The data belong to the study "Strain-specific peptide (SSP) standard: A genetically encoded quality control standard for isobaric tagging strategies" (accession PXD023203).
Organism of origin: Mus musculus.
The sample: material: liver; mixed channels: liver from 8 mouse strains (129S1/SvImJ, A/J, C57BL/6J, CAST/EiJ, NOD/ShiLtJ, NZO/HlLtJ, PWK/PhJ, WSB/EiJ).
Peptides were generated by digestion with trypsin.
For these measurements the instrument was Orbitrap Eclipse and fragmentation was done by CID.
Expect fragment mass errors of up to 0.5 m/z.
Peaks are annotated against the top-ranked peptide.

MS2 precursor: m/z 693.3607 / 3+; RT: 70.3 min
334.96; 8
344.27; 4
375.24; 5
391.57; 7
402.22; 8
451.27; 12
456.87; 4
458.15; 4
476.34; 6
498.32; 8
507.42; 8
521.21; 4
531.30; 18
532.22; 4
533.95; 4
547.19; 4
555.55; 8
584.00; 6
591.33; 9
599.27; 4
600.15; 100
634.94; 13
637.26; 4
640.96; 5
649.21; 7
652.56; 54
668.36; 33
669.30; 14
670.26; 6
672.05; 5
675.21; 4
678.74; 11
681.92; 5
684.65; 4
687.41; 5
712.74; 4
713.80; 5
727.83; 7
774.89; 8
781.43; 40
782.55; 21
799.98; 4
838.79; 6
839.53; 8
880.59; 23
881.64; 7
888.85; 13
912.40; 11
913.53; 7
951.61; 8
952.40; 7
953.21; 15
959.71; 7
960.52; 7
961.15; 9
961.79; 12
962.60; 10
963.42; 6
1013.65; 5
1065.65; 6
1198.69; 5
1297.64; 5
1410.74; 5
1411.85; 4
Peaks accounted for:
* 402.22 = y3 +VQR
* 531.30 = y4 +E
* 668.36 = y5 +H
* 781.43 = y6 +I
* 880.59 = y7 +V
* 951.61 = y8 +A
* 1065.65 = y9 +N
* 584.00 = y10 2+ +T
* 713.80 = y12 2+ +PY
* 521.21 = b2 +[TMTpro]-ES
* 912.40 = b5 +MPY
* 1013.65 = b6 +T
* 1198.69 = b8 +NA
* 600.15 = b8 2+
* 1297.64 = b9 +V
* 1410.74 = b10 +I
* 888.85 = b13 2+ +HEV
* 532.22 = y4 isotope
* 669.30 = y5 isotope
* 782.55 = y6 isotope
* 881.64 = y7 isotope
* 913.53 = b5 isotope
* 1411.85 = b10 isotope
Rank 1: [TMTpro]-ESMPYTNAVIHEVQR
ID confidence: 99%
Mods: a TMTpro tag on the N-terminus | Theoretical neutral mass: 2077.0587 Da | Mass error: +0.7 ppm | Share of listed intensity explained: 52% | Bond coverage: 11 of 14 | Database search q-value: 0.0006 | Neutral mass: 2077.060 Da | Residues whose order the peaks leave open: E1-S2, P4-Y5, Q14-R15